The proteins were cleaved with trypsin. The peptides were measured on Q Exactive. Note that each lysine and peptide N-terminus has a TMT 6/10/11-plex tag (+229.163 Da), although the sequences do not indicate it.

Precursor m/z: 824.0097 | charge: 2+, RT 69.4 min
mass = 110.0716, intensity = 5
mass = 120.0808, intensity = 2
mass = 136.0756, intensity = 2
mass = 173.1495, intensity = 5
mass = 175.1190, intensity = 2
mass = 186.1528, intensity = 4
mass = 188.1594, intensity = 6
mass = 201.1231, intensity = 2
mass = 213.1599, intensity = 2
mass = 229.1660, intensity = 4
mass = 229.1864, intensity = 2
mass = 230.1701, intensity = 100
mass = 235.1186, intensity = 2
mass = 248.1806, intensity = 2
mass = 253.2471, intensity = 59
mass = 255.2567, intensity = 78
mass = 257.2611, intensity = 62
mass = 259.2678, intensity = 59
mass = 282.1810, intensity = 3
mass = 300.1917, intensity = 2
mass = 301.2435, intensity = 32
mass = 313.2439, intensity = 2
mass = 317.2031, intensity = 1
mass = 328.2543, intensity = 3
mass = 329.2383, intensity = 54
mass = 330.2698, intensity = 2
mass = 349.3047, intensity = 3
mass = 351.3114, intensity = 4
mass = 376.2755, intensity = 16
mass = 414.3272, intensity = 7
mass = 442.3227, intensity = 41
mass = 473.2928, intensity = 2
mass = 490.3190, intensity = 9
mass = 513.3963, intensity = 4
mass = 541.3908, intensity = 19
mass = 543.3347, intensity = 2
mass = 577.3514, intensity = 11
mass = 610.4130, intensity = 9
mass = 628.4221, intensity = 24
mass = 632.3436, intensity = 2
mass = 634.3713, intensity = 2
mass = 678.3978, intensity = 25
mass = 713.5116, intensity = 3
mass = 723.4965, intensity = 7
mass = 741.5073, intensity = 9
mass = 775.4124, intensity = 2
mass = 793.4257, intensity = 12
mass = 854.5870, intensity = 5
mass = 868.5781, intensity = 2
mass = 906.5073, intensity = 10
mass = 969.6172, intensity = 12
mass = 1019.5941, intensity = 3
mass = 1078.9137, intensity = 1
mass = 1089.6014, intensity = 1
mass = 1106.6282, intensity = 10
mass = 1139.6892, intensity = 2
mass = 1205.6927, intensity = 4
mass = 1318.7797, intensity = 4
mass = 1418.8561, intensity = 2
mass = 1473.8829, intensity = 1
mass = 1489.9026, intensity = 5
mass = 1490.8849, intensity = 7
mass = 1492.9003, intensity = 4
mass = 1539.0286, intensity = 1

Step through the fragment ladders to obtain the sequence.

The precursor appears at m/z 824.0097 with charge 2+; its neutral mass is 1646.005 Da.

y-ion ladder, read starting at the C-terminus, from H2O plus a proton (19.018):
y1 376.2755: +357.2577 = K(+229.16)
y2 490.3190: +114.0435 = N
y3 577.3514: +87.0324 = S
y4 678.3978: +101.0464 = T
y5 793.4257: +115.0279 = D
y6 906.5073: +113.0816 = L/I
y7 1019.5941: +113.0868 = L/I
y8 1106.6282: +87.0341 = S
y9 1205.6927: +99.0645 = V
y10 1318.7797: +113.0870 = L/I
Gap from the last y ion to MH+: 328.23 = V with the terminal +229.16

b fragments, read from the N-terminus, starting with one proton (1.007):
b1 329.2383: +328.2310 = V with the terminal +229.16
b2 442.3227: +113.0844 = L/I
b3 541.3908: +99.0681 = V
b4 628.4221: +87.0313 = S
b5 741.5073: +113.0852 = L/I
b6 854.5870: +113.0797 = L/I
b7 969.6172: +115.0302 = D

Assigned peptide VIVSLLDTSNK, theoretical mass 1646.002 Da. These steps cannot tell L from I.

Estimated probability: 0.99
Peak assignments: 201.1231 is int(SL) | 213.1599 is int(IV) | 230.1701 is intact tag | 282.1810 is int(IVS-H2O) | 300.1917 is int(IVS) | 301.2435 is a1 | 329.2383 is b1 | 376.2755 is y1 | 414.3272 is a2 | 442.3227 is b2 | 473.2928 is y2-NH3 | 490.3190 is y2 | 513.3963 is a3 | 541.3908 is b3 | 577.3514 is y3 | 610.4130 is b4-H2O | 628.4221 is b4 | 678.3978 is y4 | 713.5116 is a5 | 723.4965 is b5-H2O | 741.5073 is b5 | 775.4124 is y5-H2O | 793.4257 is y5 | 854.5870 is b6 | 906.5073 is y6 | 969.6172 is b7 | 1019.5941 is y7 | 1089.6014 is y8-NH3 | 1106.6282 is y8 | 1139.6892 is b9-H2O | 1205.6927 is y9 | 1318.7797 is y10